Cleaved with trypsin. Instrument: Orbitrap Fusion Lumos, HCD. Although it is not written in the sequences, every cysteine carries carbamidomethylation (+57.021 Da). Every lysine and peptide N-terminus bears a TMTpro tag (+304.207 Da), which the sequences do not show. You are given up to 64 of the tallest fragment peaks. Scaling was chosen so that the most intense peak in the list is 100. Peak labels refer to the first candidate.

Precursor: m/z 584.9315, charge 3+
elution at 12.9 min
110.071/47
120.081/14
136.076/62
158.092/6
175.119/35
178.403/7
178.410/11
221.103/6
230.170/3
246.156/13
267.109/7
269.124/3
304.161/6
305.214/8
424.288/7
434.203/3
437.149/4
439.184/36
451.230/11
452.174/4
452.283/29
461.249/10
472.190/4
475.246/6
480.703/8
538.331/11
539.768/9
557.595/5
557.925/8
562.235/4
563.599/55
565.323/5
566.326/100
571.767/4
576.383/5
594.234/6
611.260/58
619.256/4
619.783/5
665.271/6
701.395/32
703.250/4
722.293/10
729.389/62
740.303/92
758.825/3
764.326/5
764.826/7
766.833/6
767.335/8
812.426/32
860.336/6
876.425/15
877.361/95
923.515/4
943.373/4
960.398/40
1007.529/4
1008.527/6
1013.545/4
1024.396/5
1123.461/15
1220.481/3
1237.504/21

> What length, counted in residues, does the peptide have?
It contains 10 residues.

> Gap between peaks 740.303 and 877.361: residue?
Here the gap is 137.058, a match for histidine (H) with its residue mass of 137.059.

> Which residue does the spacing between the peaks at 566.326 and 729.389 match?
Here the gap is 163.063, a match for tyrosine (Y) with its residue mass of 163.063.

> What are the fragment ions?
y_1 175.119, y_2 304.161, y_3 451.230, y_4 611.260, y_5 740.303, y_6 877.361, y_6^2 439.184, y_7 1024.396, y_8^2 594.234, b_1 452.283, b_2 566.326, b_3 729.389, b_4 876.425, b_6^2 571.767, y_1-NH3 158.092, y_3-NH3 434.203, y_5-H2O 722.293, y_6-NH3 860.336, y_7-CH4SO 960.398, y_8-CH4SO 1123.461, y_8-CH4SO^2 562.235, y_9-CH4SO 1237.504, b_4-CH4SO 812.426, a_1 424.288, a_2 538.331, a_3 701.395, parent-CH4SO^3 563.599, internal HE 267.109, internal ECF 437.149, immonium H 110.071, immonium F 120.081, immonium Y 136.076, whole tag 305.214

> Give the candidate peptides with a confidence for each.
FNYM[+15.9949]HECFER
Confidence: 99%
Alternative assignments: none

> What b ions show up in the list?
b1, b2, b3, b4 and b6.